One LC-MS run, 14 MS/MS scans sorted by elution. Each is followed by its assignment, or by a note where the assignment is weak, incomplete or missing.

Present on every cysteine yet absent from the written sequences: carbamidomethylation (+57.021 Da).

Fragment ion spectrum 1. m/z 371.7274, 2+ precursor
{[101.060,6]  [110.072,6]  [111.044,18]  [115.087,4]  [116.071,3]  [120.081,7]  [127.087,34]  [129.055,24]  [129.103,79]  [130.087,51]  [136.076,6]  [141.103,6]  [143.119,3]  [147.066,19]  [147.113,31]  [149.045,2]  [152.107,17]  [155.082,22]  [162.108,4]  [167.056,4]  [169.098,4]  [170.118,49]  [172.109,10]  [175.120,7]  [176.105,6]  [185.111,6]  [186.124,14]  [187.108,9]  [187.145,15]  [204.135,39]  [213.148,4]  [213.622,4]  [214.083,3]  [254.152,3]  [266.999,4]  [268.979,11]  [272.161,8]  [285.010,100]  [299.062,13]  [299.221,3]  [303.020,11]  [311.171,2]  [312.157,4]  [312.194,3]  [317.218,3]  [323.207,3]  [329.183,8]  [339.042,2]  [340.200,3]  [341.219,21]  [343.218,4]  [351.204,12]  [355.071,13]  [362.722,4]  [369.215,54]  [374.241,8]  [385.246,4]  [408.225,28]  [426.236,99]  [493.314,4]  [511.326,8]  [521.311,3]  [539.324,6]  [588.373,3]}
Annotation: 147.11 y1 +K, 204.14 y2 +G, 317.22 y3 +L, 312.19 b3 +PIT, 426.24 b4 +N, 539.32 b5 +L, 129.10 y1-H2O, 130.09 y1-NH3, 186.12 y2-H2O, 187.11 y2-NH3, 408.23 b4-H2O, 521.31 b5-H2O, 511.33 a5, 362.72 prec-H2O^2, 311.17 internal ITN-H2O, 329.18 internal ITN
Sequences that fit:
#1 PITNLGK	low
Precursor neutral mass: 741.440 Da

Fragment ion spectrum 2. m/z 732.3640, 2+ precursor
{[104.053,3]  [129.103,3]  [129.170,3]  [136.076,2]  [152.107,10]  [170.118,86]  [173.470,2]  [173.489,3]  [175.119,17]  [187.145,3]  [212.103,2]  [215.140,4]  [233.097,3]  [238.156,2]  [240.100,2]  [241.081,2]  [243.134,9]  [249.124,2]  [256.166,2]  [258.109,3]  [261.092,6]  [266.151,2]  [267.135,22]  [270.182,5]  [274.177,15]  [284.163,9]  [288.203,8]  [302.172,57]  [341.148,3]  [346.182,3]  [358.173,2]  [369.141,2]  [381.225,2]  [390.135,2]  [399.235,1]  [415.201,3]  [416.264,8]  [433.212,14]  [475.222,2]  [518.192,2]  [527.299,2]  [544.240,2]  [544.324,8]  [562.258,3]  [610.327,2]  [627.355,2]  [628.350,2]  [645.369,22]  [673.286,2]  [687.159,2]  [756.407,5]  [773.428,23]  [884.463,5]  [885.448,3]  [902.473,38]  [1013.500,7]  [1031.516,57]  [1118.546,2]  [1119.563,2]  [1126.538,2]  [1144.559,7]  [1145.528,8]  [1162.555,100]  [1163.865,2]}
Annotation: 175.12 y1 +R, 288.20 y2 +I, 416.26 y3 +Q, 544.32 y4 +Q, 645.37 y5 +T, 773.43 y6 +Q, 902.47 y7 +E, 1031.52 y8 +E, 1162.56 y9 +M, 302.17 b2 +SK(hib), 433.21 b3 +M, 562.26 b4 +E, 399.24 y3-NH3, 527.30 y4-NH3, 627.36 y5-H2O, 756.41 y6-NH3, 884.46 y7-H2O, 885.45 y7-NH3, 1013.50 y8-H2O, 1145.53 y9-NH3, 284.16 b2-H2O, 415.20 b3-H2O, 544.24 b4-H2O, 673.29 b5-H2O, 274.18 a2, 233.10 internal ME-CO, 240.10 internal EQ-H2O, 258.11 internal EQ, 261.09 internal ME, 346.18 internal K(hib)M, 358.17 internal QTQ, 390.14 internal MEE, 475.22 internal K(hib)ME, 518.19 internal MEEQ, 104.05 M immonium
Sequences that fit:
#1 SK(hib)MEEQTQQIR	high
Monoisotopic mass: 1462.7086 Da; Precursor mass error: +3.3 ppm; Cleavages seen: 9 of 10; Protein: Apolipoprotein E (Apoe, P08226); Species: Mus musculus; Precursor neutral mass: 1462.713 Da

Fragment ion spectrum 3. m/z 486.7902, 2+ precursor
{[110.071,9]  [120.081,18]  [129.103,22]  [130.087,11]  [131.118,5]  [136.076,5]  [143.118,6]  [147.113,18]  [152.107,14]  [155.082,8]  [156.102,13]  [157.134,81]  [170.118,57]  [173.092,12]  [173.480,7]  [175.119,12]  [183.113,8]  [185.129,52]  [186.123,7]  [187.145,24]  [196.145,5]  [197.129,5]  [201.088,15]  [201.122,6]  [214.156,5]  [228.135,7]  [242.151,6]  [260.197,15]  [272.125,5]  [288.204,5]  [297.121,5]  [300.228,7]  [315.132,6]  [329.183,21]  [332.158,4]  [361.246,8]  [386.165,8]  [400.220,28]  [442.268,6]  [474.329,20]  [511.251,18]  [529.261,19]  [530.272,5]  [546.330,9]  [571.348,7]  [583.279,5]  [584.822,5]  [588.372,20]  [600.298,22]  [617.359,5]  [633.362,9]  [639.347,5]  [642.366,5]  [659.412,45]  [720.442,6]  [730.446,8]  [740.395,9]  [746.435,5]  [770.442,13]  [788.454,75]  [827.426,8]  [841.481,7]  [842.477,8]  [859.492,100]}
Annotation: 147.11 y1 +K, 260.20 y2 +L, 474.33 y3 +K(hib), 588.37 y4 +N, 659.41 y5 +A, 788.45 y6 +E, 859.49 y7 +A, 185.13 b2 +IA, 129.10 y1-H2O, 130.09 y1-NH3, 571.35 y4-NH3, 770.44 y6-H2O, 841.48 y7-H2O, 157.13 a2, 173.09 internal AE-CO, 201.09 internal AE, 272.13 internal AEA, 297.12 internal EAN-H2O, 315.13 internal EAN, 329.18 internal NK(hib), 386.17 internal AEAN, 400.22 internal ANK(hib), 442.27 internal NK(hib)L, 529.26 internal EANK(hib)
Sequences that fit:
#1 IAEANK(hib)LK	high
Monoisotopic mass: 971.5651 Da; Precursor mass error: +0.7 ppm; Cleavages seen: 7 of 7; Protein: Erlin-2 (Erlin2, Q8BFZ9); Species: Mus musculus; Precursor neutral mass: 971.566 Da

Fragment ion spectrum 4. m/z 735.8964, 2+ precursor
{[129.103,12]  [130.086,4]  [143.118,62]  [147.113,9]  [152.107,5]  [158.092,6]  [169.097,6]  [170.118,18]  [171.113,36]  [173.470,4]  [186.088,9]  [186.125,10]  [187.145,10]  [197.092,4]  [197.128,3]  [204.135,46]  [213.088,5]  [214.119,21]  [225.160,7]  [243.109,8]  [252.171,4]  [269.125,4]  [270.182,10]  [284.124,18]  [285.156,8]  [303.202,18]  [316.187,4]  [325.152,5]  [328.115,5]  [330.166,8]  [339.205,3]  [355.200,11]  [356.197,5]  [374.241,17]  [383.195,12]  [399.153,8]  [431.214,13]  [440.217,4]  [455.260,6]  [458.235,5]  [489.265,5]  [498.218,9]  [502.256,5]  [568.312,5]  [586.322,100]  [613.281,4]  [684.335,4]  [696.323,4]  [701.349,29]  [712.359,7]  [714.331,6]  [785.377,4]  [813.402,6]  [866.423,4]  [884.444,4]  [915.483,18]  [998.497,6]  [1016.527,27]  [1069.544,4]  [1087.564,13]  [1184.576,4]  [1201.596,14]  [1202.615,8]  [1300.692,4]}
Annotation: 147.11 y1 +K, 204.14 y2 +G, 303.20 y3 +V, 374.24 y4 +A, 489.27 y5 +D, 586.32 y6 +P, 701.35 y7 +D, 915.48 y8 +K(hib), 1016.53 y9 +T, 1087.56 y10 +A, 1201.60 y11 +N, 1300.69 y12 +V, 171.11 b2 +GI, 270.18 b3 +V, 455.26 b5 +NA, 129.10 y1-H2O, 130.09 y1-NH3, 186.13 y2-H2O, 568.31 y6-H2O, 1069.54 y10-H2O, 1184.58 y11-NH3, 252.17 b3-H2O, 143.12 a2, 158.09 internal NA-CO, 186.09 internal NA, 213.09 internal DP, 214.12 internal VN, 284.12 internal PDA, 285.16 internal VNA, 316.19 internal TK(hib), 328.12 internal DPD, 330.17 internal K(hib)D, 383.20 internal PDAV, 399.15 internal DPDA, 431.21 internal TK(hib)D, 440.22 internal PDAVG
Sequences that fit:
#1 GIVNATK(hib)DPDAVGK	high
Monoisotopic mass: 1469.7726 Da; Precursor mass error: +3.9 ppm; Cleavages seen: 12 of 13; Protein: NADH dehydrogenase [ubiquinone] 1 alpha subcomplex subunit 9, mitochondrial (Ndufa9, Q9DC69); Species: Mus musculus; Precursor neutral mass: 1469.778 Da

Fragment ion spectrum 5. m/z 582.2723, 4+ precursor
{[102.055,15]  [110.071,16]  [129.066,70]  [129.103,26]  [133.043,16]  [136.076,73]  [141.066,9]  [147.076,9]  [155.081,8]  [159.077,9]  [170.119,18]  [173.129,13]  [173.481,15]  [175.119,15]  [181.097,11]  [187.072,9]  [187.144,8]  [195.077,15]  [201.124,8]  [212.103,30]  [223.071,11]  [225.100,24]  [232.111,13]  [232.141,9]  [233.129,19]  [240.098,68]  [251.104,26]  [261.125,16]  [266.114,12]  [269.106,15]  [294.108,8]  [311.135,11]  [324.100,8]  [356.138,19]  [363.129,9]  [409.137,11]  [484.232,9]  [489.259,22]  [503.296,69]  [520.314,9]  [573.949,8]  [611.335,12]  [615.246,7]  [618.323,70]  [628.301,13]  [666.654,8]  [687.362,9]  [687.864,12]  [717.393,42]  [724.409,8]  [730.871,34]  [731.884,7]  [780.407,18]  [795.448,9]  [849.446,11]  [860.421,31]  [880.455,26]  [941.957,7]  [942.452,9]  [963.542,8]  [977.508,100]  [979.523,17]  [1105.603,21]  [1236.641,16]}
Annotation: 175.12 y1 +R, 232.14 y2 +G, 503.30 y4 +GK(hib), 618.32 y5 +D, 717.39 y6 +V, 880.46 y7 +Y, 977.51 y8 +P, 489.26 y8^2, 1105.60 y9 +K, 1236.64 y10 +M, 687.36 y11^2 +H, 730.87 y12^2 +S, 780.41 y13^2 +V, 860.42 y14^2 +C, 573.95 y14^3, 941.96 y15^2 +Y, 628.30 y15^3, 666.65 y16^3 +D, 240.10 b2-H2O, 311.14 b3-H2O, 102.06 a1, 159.08 internal AD-CO, 187.07 internal AD, 225.10 internal SH, 233.13 internal PY-CO, 261.13 internal PY, 269.11 internal HM, 324.10 internal YC, 356.14 internal SHM, 484.23 internal SHMK, 110.07 H immonium, 133.04 C(cam) immonium, 136.08 Y immonium, 687.86 y11^2+i, 942.45 y15^2+i
Sequences that fit:
#1 EQADYCVSHMKPYVDGK(hib)GR	high
Monoisotopic mass: 2325.0518 Da; Precursor mass error: +3.6 ppm; Cleavages seen: 15 of 18; Protein: Spectrin alpha chain, non-erythrocytic 1 (Sptan1, P16546); Species: Mus musculus; Precursor neutral mass: 2325.060 Da

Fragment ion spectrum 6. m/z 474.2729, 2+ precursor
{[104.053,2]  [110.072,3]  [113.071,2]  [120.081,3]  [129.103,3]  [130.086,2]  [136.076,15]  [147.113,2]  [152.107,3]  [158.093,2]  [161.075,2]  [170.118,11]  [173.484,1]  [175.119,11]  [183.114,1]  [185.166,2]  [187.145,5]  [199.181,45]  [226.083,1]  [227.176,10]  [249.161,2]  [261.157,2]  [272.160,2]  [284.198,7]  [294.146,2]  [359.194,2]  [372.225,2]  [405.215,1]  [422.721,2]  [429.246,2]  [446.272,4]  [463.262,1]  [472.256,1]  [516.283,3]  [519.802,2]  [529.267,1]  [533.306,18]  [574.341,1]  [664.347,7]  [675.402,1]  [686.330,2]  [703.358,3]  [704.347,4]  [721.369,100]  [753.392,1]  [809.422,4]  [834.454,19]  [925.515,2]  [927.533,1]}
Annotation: 175.12 y1 +R, 446.27 y3 +GK(hib), 533.31 y4 +S, 664.35 y5 +M, 721.37 y6 +G, 834.45 y7 +L, 227.18 b2 +LL, 284.20 b3 +G, 158.09 y1-NH3, 372.23 y2-NH3, 429.25 y3-NH3, 516.28 y4-NH3, 703.36 y6-H2O, 704.35 y6-NH3, 199.18 a2, 272.16 internal GK(hib), 359.19 internal SGK(hib), 104.05 M immonium
Sequences that fit:
#1 LLGMSGK(hib)R	high
Monoisotopic mass: 946.5270 Da; Precursor mass error: +4.5 ppm; Cleavages seen: 6 of 7; Protein: Nucleophosmin (Npm1, Q61937); Species: Mus musculus; Precursor neutral mass: 946.531 Da

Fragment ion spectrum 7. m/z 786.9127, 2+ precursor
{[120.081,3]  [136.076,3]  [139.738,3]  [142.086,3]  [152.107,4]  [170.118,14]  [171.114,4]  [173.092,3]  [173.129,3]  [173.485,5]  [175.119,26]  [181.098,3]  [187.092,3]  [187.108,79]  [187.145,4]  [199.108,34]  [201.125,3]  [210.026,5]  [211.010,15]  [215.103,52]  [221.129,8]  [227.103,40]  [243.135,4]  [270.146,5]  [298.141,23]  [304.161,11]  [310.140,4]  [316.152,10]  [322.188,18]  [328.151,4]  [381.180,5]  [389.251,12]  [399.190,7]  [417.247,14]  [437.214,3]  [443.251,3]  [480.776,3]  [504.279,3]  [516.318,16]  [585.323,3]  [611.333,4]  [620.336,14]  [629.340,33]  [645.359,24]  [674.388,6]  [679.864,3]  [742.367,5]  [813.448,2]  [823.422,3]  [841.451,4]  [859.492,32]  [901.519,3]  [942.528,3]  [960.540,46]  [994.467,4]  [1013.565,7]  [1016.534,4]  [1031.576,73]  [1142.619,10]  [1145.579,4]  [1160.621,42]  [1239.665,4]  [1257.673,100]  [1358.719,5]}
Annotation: 175.12 y1 +R, 304.16 y2 +E, 417.25 y3 +I, 516.32 y4 +V, 645.36 y5 +E, 859.49 y6 +K(hib), 960.54 y7 +T, 480.78 y7^2, 1031.58 y8 +A, 1160.62 y9 +E, 1257.67 y10 +P, 629.34 y10^2, 1358.72 y11 +T, 679.86 y11^2, 215.10 b2 +DV, 316.15 b3 +T, 942.53 y7-H2O, 1013.57 y8-H2O, 1142.62 y9-H2O, 1239.67 y10-H2O, 620.34 y10-H2O^2, 298.14 b3-H2O, 187.11 a2, 171.11 internal TP-CO, 173.09 internal AT, 173.13 internal VT-CO, 181.10 internal TP-H2O, 199.11 internal TP, 201.13 internal VT, 227.10 internal PE, 243.14 internal IE, 310.14 internal TPE-H2O, 328.15 internal TPE, 399.19 internal TPEA, 443.25 internal K(hib)EV, 742.37 internal PEATK(hib)E
Sequences that fit:
#1 DVTPEATK(hib)EVIER	high
Monoisotopic mass: 1571.8043 Da; Precursor mass error: +4.2 ppm; Cleavages seen: 11 of 12; Protein: Gephyrin (Gphn, Q8BUV3); Species: Mus musculus; Precursor neutral mass: 1571.811 Da

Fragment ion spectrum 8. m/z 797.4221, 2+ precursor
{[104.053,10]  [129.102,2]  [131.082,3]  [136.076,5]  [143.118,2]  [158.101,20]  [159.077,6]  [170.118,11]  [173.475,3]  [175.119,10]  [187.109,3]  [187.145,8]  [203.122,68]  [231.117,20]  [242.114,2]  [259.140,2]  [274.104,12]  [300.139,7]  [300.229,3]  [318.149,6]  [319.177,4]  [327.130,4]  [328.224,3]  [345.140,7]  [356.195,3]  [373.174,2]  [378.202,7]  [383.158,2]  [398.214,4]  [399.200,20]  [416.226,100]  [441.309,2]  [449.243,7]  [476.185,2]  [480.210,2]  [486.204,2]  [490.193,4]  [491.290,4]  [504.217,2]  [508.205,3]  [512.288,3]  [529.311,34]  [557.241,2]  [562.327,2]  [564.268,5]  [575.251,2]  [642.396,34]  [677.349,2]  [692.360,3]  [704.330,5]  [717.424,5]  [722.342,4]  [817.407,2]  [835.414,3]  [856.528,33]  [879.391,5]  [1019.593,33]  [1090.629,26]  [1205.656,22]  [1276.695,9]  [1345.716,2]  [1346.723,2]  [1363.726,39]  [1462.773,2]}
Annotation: 175.12 y1 +R, 319.18 y3 +GS, 416.23 y4 +P, 529.31 y5 +I, 642.40 y6 +I, 856.53 y7 +K(hib), 1019.59 y8 +Y, 1090.63 y9 +A, 1205.66 y10 +D, 1276.70 y11 +A, 1363.73 y12 +S, 231.12 b2 +MV, 318.15 b3 +S, 504.22 b5 +AD, 575.25 b6 +A, 398.21 y4-H2O, 399.20 y4-NH3, 512.29 y5-NH3, 1345.72 y12-H2O, 300.14 b3-H2O, 486.20 b5-H2O, 557.24 b6-H2O, 203.12 a2, 131.08 internal SA-CO, 159.08 internal SA, 187.11 internal VS, 242.11 internal PGS, 274.10 internal SAD, 300.23 internal K(hib)I-CO, 328.22 internal K(hib)I, 345.14 internal SADA, 373.17 internal VSAD, 378.20 internal YK(hib), 441.31 internal K(hib)II, 449.24 internal AYK(hib), 491.29 internal YK(hib)I, 562.33 internal AYK(hib)I, 564.27 internal DAYK(hib), 104.05 M immonium, 136.08 Y immonium, 1346.72 y12-H2O+i
Sequences that fit:
#1 MVSADAYK(hib)IIPGSR	high
Monoisotopic mass: 1592.8232 Da; Precursor mass error: +4.0 ppm; Cleavages seen: 11 of 13; Protein: 2',3'-cyclic-nucleotide 3'-phosphodiesterase (Cnp, P16330); Species: Mus musculus; Precursor neutral mass: 1592.830 Da

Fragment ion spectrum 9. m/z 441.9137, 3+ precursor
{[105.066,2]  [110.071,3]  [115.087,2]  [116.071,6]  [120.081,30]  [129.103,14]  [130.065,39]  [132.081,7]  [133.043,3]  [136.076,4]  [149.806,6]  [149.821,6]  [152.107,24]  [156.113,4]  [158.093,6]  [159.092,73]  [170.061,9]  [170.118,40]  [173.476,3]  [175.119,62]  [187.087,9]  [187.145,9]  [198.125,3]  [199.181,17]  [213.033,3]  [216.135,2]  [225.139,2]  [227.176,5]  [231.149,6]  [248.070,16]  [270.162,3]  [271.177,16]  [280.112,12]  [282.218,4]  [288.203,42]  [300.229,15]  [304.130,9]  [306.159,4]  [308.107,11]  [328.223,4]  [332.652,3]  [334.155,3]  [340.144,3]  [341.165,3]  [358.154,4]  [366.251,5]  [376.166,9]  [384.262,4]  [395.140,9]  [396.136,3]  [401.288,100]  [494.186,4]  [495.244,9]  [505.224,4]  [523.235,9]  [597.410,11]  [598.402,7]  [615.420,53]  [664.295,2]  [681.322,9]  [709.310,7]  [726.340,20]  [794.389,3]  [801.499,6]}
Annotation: 175.12 y1 +R, 288.20 y2 +I, 401.29 y3 +L, 615.42 y4 +K(hib), 801.50 y5 +W, 216.14 b2 +KS, 376.17 b3 +C, 523.24 b4 +F, 709.31 b5 +W, 158.09 y1-NH3, 271.18 y2-NH3, 384.26 y3-NH3, 597.41 y4-H2O, 198.13 b2-H2O, 358.15 b3-H2O, 505.22 b4-H2O, 681.32 a5, 199.18 internal LI-CO, 227.18 internal LI, 248.07 internal SC, 280.11 internal CF-CO, 300.23 internal K(hib)L-CO, 306.16 internal FW-CO, 308.11 internal CF, 328.22 internal K(hib)L, 334.16 internal FW, 395.14 internal SCF, 494.19 internal CFW, 120.08 F immonium, 133.04 C(cam) immonium, 159.09 W immonium
Sequences that fit:
#1 KSCFWK(hib)LIR	high
Monoisotopic mass: 1322.7169 Da; Precursor mass error: +1.8 ppm; Cleavages seen: 7 of 8; Protein: Microtubule-associated protein 1B (Map1b, P14873); Species: Mus musculus; Precursor neutral mass: 1322.719 Da

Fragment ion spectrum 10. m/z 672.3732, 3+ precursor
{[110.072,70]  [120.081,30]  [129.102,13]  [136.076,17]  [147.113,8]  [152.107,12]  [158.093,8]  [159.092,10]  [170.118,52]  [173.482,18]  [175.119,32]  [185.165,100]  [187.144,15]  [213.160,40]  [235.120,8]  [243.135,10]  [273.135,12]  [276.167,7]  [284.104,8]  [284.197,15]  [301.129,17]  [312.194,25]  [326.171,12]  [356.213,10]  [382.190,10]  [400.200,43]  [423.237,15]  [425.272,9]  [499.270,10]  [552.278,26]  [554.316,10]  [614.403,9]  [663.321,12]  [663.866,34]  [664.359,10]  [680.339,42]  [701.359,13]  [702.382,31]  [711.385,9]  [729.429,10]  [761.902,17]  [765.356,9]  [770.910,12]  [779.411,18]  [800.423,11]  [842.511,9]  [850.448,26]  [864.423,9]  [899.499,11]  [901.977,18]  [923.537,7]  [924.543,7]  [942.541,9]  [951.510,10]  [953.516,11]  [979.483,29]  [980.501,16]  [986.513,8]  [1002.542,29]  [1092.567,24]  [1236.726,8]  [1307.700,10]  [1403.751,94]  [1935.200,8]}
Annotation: 175.12 y1 +R, 276.17 y2 +T, 423.24 y3 +F, 552.28 y4 +E, 680.34 y5 +Q, 779.41 y6 +V, 850.45 y7 +A, 979.48 y8 +E, 1092.57 y9 +I, 1403.75 y11 +PK(hib), 702.38 y11^2, 770.91 y12^2 +H, 901.98 y14^2 +VY, 951.51 y15^2 +V, 213.16 b2 +IV, 923.54 b7, 158.09 y1-NH3, 761.90 y12-H2O^2, 185.17 a2, 235.12 internal HP, 243.14 internal IE, 273.14 internal YH-CO, 284.20 internal PK(hib)-CO, 301.13 internal YH, 312.19 internal PK(hib), 400.20 internal VYH, 499.27 internal VVYH, 554.32 internal PK(hib)IE, 110.07 H immonium, 120.08 F immonium, 136.08 Y immonium, 924.54 b7+i
Sequences that fit:
#1 IVVYHPK(hib)IEAVQEFTR	high
Monoisotopic mass: 2014.0888 Da; Precursor mass error: +4.5 ppm; Cleavages seen: 13 of 15; Protein: DENN domain-containing protein 10 (Dennd10, Q9D8N2); Species: Mus musculus; Precursor neutral mass: 2014.098 Da

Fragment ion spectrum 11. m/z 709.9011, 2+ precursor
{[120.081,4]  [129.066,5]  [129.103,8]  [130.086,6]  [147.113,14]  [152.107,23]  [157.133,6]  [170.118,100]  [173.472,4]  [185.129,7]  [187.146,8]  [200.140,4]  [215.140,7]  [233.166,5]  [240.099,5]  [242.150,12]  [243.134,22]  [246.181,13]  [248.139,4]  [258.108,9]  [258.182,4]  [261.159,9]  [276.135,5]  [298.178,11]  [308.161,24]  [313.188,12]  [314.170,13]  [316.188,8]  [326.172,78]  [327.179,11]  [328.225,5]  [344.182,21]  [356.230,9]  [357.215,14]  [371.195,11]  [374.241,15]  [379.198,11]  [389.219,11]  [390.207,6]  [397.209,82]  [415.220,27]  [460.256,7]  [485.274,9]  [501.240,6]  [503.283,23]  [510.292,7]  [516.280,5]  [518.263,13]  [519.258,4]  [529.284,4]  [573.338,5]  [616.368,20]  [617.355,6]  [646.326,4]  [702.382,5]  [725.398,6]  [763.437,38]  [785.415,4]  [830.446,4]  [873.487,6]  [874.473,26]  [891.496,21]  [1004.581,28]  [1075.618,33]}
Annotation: 147.11 y1 +K, 246.18 y2 +V, 374.24 y3 +Q, 503.28 y4 +E, 616.37 y5 +L, 763.44 y6 +F, 891.50 y7 +Q, 1004.58 y8 +L, 1075.62 y9 +A, 344.18 b2 +EK(hib), 415.22 b3 +A, 129.10 y1-H2O, 130.09 y1-NH3, 356.23 y3-H2O, 357.22 y3-NH3, 485.27 y4-H2O, 873.49 y7-H2O, 874.47 y7-NH3, 326.17 b2-H2O, 397.21 b3-H2O, 510.29 b4-H2O, 785.42 b6-H2O, 316.19 a2, 157.13 internal AL-CO, 185.13 internal AL, 215.14 internal LE-CO, 233.17 internal FL-CO, 240.10 internal EQ-H2O, 242.15 internal LQ, 243.13 internal LE, 248.14 internal QF-CO, 258.11 internal EQ, 261.16 internal FL, 276.14 internal QF, 313.19 internal ALQ, 371.20 internal LEQ, 389.22 internal LQF, 460.26 internal ALQF, 518.26 internal QFLE, 120.08 F immonium
Sequences that fit:
#1 EK(hib)ALQFLEQVK	high
Monoisotopic mass: 1417.7817 Da; Precursor mass error: +4.2 ppm; Cleavages seen: 9 of 10; Protein: T-complex protein 1 subunit zeta (Cct6a, P80317); Species: Mus musculus; Precursor neutral mass: 1417.788 Da

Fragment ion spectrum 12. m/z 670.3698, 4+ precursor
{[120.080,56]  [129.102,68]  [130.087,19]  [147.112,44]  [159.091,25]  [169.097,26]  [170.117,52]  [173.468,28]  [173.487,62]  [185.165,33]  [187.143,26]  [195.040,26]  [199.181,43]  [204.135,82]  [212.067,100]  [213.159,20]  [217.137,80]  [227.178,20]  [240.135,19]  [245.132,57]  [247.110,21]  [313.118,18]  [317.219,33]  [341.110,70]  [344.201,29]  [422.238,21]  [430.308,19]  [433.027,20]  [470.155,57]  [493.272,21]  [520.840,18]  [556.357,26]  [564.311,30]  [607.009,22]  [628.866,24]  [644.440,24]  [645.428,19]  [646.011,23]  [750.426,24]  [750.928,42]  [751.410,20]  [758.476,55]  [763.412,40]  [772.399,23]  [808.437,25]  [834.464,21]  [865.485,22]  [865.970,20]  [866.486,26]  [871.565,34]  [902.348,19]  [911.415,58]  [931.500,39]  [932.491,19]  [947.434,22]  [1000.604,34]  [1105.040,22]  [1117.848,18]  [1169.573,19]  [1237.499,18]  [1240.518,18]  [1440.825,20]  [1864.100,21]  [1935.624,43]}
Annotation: 147.11 y1 +K, 422.24 y3 +FQ, 493.27 y4 +A, 564.31 y5 +A, 763.41 y7 +AQ, 931.50 y9 +PA, 245.13 b2 +MI, 344.20 b3 +V, 556.36 b5 +IV, 750.43 b13^2, 129.10 y1-H2O, 130.09 y1-NH3, 865.49 b15-H2O^2, 865.97 b15-NH3^2, 217.14 a2, 240.14 internal PAA, 120.08 F immonium, 750.93 b13^2+i
Sequences that fit:
#1 MIVIVLGHHLGK(hib)DFTPAAQAAFQK	low
Precursor neutral mass: 2677.450 Da

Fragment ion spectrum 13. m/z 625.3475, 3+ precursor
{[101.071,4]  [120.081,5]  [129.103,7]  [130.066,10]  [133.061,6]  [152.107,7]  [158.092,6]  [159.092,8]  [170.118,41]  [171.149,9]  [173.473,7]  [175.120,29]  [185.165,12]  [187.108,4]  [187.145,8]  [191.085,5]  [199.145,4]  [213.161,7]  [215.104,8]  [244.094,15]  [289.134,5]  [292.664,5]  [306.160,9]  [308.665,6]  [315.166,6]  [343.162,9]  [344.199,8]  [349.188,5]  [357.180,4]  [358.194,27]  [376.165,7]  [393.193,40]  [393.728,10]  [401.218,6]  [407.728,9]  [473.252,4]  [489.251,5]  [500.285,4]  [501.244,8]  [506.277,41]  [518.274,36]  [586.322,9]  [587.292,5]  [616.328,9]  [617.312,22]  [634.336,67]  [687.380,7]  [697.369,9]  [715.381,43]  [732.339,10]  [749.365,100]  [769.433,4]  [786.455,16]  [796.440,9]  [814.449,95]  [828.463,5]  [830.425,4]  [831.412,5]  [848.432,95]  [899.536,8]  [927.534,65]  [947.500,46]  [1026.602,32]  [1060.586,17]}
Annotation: 175.12 y1 +R, 306.16 y2 +M, 393.19 y3 +S, 506.28 y4 +L, 634.34 y5 +Q, 749.37 y6 +D, 848.43 y7 +V, 947.50 y8 +V, 1060.59 y9 +L, 315.17 b3 +KGE, 501.24 b4 +W, 715.38 b5 +K(hib), 358.19 b5^2, 814.45 b6 +V, 407.73 b6^2, 927.53 b7 +L, 1026.60 b8 +V, 158.09 y1-NH3, 289.13 y2-NH3, 376.17 y3-NH3, 489.25 y4-NH3, 616.33 y5-H2O, 617.31 y5-NH3, 308.67 y5-H2O^2, 732.34 y6-NH3, 830.43 y7-H2O, 831.41 y7-NH3, 697.37 b5-H2O, 349.19 b5-H2O^2, 796.44 b6-H2O, 473.25 a4, 786.46 a6, 899.54 a7, 171.15 internal VV-CO, 185.17 internal VL-CO, 187.11 internal VD-CO, 199.15 internal VV, 213.16 internal VL, 215.10 internal VD, 244.09 internal DQ, 343.16 internal VDQ, 357.18 internal DQL, 401.22 internal WK(hib), 500.29 internal WK(hib)V, 101.07 Q immonium, 159.09 W immonium
Sequences that fit:
#1 KGEWK(hib)VLVVDQLSMR	high
Monoisotopic mass: 1873.0132 Da; Precursor mass error: +4.0 ppm; Cleavages seen: 12 of 14; Protein: Syntaxin-binding protein 1 (Stxbp1, O08599); Species: Mus musculus; Precursor neutral mass: 1873.021 Da

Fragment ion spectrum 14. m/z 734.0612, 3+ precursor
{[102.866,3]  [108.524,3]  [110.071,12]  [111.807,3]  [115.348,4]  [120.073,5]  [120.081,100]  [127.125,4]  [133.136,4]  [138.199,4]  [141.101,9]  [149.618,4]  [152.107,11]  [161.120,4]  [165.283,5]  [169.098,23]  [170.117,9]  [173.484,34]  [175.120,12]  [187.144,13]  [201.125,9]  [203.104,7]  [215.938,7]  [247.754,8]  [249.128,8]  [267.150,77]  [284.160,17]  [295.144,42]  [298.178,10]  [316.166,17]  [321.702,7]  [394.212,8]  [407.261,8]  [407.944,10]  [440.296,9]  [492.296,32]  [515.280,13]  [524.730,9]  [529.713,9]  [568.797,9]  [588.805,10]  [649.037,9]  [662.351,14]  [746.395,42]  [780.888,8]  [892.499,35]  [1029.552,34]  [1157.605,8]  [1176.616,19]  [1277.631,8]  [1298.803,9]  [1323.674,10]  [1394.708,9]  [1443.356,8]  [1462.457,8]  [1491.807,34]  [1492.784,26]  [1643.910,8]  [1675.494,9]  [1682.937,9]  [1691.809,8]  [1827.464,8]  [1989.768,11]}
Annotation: 175.12 y1 +R, 492.30 y4 +GIF, 892.50 y7 +AK(hib)D, 1029.55 y8 +H, 515.28 y8^2, 1176.62 y9 +F, 588.81 y9^2, 1323.67 y10 +F, 662.35 y10^2, 1394.71 y11 +A, 746.40 y12^2 +P, 295.14 b2 +FF, 394.21 b3 +V, 267.15 a2, 141.10 internal PA-CO, 169.10 internal PA, 201.13 internal VT, 203.10 internal TT, 316.17 internal PAF, 110.07 H immonium, 120.08 F immonium
Sequences that fit:
#1 FFVTTLPAFFHAK(hib)DGIFR	high
Monoisotopic mass: 2199.1517 Da; Precursor mass error: +4.6 ppm; Cleavages seen: 10 of 17; Protein: Thioredoxin-related transmembrane protein 4 (Tmx4, Q8C0L0); Species: Mus musculus; Precursor neutral mass: 2199.162 Da

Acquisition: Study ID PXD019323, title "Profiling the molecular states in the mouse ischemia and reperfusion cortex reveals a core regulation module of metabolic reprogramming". Material from Mus musculus was analysed. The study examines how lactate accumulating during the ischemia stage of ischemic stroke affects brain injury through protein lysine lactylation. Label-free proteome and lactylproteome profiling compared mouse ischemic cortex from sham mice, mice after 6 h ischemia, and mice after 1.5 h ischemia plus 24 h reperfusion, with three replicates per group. Proteins were cut into peptides with trypsin. Instrument used: Q Exactive Plus. Fragmentation used: HCD.